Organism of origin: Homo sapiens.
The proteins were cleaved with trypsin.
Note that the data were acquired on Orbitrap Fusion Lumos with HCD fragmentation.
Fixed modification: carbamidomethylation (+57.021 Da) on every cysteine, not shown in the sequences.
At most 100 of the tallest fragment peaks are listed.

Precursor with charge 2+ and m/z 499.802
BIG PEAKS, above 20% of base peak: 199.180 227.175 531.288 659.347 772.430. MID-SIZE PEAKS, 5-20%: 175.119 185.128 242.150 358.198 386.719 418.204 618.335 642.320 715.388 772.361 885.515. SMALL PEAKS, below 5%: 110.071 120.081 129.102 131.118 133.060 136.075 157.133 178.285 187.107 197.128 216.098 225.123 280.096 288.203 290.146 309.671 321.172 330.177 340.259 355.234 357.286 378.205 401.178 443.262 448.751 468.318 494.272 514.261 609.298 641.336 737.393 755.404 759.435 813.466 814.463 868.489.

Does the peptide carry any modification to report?
No modifications to list.

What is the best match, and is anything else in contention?
1. LLLQLQDR 0.99

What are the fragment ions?
y1 = 175.12, y2 = 290.15, y3 = 418.20, y4 = 531.29, y5 = 659.35, y5^2 = 330.18, y6 = 772.43, y6^2 = 386.72, y7 = 885.52, y7^2 = 443.26, b2 = 227.18, b3 = 340.26, b4 = 468.32, y3-NH3 = 401.18, y4-NH3 = 514.26, y5-H2O = 641.34, y5-NH3 = 642.32, y5-H2O^2 = 321.17, y6-NH3 = 755.40, y6-NH3^2 = 378.21, y7-NH3 = 868.49, a2 = 199.18, int(LQ) = 242.15, int(LLQ) = 355.23

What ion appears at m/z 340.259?
At m/z 340.259 the ion is b3, which denotes the first 3 residues (LLL), charge 1+.

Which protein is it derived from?
Differentially expressed in FDCP 8 homolog (DEF8, Q6ZN54), residues 392 to 399.

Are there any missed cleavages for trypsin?
None were missed.

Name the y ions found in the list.
y1, y2, y3, y4, y5, y6 and y7.